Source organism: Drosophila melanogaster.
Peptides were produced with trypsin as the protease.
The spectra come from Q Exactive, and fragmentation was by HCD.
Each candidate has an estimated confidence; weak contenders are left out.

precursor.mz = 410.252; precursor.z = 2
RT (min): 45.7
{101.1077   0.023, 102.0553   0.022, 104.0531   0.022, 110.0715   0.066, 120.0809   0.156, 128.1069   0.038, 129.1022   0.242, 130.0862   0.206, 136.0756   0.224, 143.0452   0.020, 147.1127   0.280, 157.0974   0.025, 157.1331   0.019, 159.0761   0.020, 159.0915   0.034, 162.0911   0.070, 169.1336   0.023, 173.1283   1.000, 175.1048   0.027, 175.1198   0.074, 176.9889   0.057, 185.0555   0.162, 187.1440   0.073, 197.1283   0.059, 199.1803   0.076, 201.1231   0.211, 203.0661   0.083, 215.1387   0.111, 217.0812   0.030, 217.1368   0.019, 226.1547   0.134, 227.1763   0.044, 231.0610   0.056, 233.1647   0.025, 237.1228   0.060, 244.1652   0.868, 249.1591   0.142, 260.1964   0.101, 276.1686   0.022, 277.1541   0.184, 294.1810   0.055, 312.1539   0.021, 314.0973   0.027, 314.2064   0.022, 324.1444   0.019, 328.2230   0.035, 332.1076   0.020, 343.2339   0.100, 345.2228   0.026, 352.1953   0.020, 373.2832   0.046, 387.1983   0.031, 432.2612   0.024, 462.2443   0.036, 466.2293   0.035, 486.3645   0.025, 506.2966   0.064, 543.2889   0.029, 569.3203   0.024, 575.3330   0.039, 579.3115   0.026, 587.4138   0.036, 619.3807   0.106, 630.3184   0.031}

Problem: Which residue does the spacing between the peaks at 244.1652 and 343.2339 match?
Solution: The two peaks differ by 99.0687; this matches valine (V), residue mass 99.0684.

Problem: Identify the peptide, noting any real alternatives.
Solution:
1. SLLYVPK | almost certain

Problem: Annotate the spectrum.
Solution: 147.1127 (y1), 244.1652 (y2), 343.2339 (y3), 506.2966 (y4), 619.3807 (y5), 201.1231 (b2), 314.2064 (b3), 129.1022 (y1-H2O), 130.0862 (y1-NH3), 226.1547 (y2-H2O), 173.1283 (a2), 169.1336 (int(VP-CO)), 197.1283 (int(VP)), 199.1803 (int(LL-CO)), 227.1763 (int(LL)), 249.1591 (int(LY-CO)), 277.1541 (int(LY)), 101.1077 (Imm-K), 136.0756 (Imm-Y)

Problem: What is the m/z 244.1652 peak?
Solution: Ion y2 is the peak at m/z 244.1652: the last 2 residues (PK), charge 1+.